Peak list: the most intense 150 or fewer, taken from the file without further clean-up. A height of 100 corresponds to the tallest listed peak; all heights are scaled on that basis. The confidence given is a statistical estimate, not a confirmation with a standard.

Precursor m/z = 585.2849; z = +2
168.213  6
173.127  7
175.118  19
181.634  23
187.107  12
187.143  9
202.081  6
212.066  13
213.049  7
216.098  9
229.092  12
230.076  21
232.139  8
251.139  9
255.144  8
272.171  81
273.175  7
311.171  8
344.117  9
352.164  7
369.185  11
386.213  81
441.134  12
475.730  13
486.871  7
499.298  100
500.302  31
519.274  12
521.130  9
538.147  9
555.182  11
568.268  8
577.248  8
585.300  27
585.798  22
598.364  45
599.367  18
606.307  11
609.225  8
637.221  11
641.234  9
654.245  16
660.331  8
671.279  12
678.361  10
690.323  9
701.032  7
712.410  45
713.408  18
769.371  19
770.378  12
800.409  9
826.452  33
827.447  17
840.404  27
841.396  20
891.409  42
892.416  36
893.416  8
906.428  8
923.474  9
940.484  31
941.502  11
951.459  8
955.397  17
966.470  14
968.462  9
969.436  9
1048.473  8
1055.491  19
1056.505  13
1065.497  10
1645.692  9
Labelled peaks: 499.298: y4; 386.213: y3; 272.171: y2; 712.410: y6; 598.364: y5; 826.452: y7; 940.484: y8; 500.302: y4 iso1; 230.076: b2; 175.118: y1; 599.367: y5 iso1; 713.408: y6 iso1; 654.245: b6-NH3; 212.066: b2-H2O; 229.092: int. NN; 441.134: b4-NH3; 671.279: b6; 555.182: b5-NH3; 369.185: y3-NH3; 923.474: y8-NH3; 344.117: b3; 255.144: y2-NH3; 273.175: y2 iso1; 213.049: b2-NH3; 202.081: a2
What it could be:
1) DNNNNVINPR	99%
Modified residues: none
Chemical formula: C46H76N18O18
Calculated monoisotopic mass: 1168.5585 Da
Bond coverage: 8 of 9
Protein's organism: Saccharomyces cerevisiae
Specificity: one end was not made by the enzyme
Order not shown by the fragments: D1-N2

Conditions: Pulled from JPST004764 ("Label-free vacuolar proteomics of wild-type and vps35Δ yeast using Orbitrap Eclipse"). Source organism: Saccharomyces cerevisiae. Conditions of this sample: strain: BY4741; material: isolated vacuoles; genotype: vps35 deletion; time: stationary phase. Proteins were digested with trypsin. The fragmentation method was HCD, and the measurements were made on Orbitrap Eclipse.